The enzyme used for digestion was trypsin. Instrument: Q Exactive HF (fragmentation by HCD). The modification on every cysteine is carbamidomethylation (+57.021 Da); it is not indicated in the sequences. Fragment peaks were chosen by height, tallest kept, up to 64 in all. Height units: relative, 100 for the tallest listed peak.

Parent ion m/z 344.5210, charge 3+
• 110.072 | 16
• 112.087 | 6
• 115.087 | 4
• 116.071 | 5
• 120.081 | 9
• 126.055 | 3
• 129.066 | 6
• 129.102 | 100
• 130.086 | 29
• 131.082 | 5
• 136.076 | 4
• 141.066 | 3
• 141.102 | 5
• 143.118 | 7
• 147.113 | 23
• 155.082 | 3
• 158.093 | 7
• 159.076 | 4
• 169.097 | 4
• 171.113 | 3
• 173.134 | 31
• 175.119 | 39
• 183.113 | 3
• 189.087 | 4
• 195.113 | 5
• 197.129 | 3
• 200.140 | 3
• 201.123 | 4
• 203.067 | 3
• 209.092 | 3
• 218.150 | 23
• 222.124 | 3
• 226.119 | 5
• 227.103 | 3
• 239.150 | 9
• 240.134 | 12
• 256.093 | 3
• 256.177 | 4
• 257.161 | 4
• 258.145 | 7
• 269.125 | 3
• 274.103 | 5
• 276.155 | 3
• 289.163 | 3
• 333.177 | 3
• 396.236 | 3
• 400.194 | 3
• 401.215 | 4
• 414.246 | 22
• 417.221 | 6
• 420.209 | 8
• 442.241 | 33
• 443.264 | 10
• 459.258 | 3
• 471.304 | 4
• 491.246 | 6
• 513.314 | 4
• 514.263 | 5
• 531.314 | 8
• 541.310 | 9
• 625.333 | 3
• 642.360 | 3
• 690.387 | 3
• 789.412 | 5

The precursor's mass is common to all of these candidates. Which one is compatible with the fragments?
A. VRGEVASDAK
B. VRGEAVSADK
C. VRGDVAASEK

Best fit: A

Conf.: 99%
Labelled peaks:
R-NH3 immonium 112.087
b2-NH3(2+) 120.081
y1-H2O 129.102
y1-NH3 130.086
y1 147.113
y2-H2O 200.140
y2-NH3 201.123
y2 218.150
b2-NH3 239.150
int VAS-H2O 240.134
int ASD-H2O 256.093
b2 256.177
int VAS 258.145
int ASD 274.103
y3 333.177
a4 414.246
y4 420.209
b4 442.241
y5 491.246
a5 513.314
b5 541.310